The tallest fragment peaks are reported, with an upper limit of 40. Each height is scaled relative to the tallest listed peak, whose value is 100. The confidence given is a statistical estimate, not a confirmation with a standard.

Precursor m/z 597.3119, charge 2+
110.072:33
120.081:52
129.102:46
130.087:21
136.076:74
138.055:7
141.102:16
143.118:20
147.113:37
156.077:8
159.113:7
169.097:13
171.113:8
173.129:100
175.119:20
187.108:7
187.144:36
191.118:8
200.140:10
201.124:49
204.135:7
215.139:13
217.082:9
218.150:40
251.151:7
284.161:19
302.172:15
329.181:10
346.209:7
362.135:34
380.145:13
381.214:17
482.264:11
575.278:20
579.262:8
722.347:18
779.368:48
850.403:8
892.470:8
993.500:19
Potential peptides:
  TVTLGFGGDQAK	0.99
Modifications: none; Chemical formula: C52H84N14O18; Calculated mass: 1192.6088 Da; Precursor mass error: +0.4 ppm; Explained intensity: 65%; Bond coverage: 8 of 11; Precursor neutral mass: 1192.609 Da; Order not shown by the fragments: T1-V2, G7-D9
Peak assignments: [(173.129, "a2"), (120.081, "imm(F)"), (201.124, "b2"), (779.368, "y8"), (129.102, "y1-H2O"), (218.150, "y2"), (147.113, "y1"), (187.144, "internal TL-CO"), (130.087, "y1-NH3"), (575.278, "y6"), (143.118, "internal LG-CO"), (993.500, "y10"), (284.161, "b3-H2O"), (722.347, "y7"), (302.172, "b3"), (215.139, "internal TL"), (200.140, "y2-H2O"), (329.181, "y3-NH3"), (171.113, "internal LG"), (346.209, "y3")]

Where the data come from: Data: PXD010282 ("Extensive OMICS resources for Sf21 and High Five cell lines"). Species listed for the study: Spodoptera frugiperda and Trichoplusia ni. Recorded for this sample: strain: Sf21; material: cells; extract: tryptic peptides, high pH reversed-phase prefractionated; method: MaxQuant Andromeda peak list, HCD FTMS. enzyme=trypsin. Note that fragments of known charge are reported as if singly charged.